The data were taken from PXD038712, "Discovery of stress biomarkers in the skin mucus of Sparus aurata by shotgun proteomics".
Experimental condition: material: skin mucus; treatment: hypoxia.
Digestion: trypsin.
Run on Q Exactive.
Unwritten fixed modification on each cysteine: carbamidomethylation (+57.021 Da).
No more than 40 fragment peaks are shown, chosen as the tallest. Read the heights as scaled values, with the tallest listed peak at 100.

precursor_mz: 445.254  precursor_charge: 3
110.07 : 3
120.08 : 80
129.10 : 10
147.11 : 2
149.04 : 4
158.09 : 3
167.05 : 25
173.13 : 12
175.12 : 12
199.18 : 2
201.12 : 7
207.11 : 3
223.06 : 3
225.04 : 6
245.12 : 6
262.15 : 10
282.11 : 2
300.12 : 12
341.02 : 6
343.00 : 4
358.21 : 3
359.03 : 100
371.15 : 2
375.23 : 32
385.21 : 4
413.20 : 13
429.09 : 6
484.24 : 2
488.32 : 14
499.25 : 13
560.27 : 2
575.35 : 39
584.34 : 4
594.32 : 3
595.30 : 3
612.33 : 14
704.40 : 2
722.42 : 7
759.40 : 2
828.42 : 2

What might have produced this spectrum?
* KAPSDLFSIISR | 99%

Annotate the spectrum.
y1 at 175.12; y2 at 262.15; y3 at 375.23; y4 at 488.32; y5 at 575.35; y6 at 722.42; b5 at 499.25; b6 at 612.33; b7 at 759.40; y1-NH3 at 158.09; y2-NH3 at 245.12; y3-NH3 at 358.21; y6-H2O at 704.40; b6-H2O at 594.32; b6-NH3 at 595.30; b8-H2O at 828.42; a6 at 584.34; int(SI-CO) at 173.13; int(SI) at 201.12; int(PSD-H2O) at 282.11; int(PSD) at 300.12; int(APSD) at 371.15; int(PSDL) at 413.20; int(PSDLF) at 560.27; immonium F at 120.08

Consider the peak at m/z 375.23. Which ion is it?
m/z 375.23 represents y3, namely the last 3 residues (ISR), charge 1+.

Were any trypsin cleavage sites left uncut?
1 missed, following K1.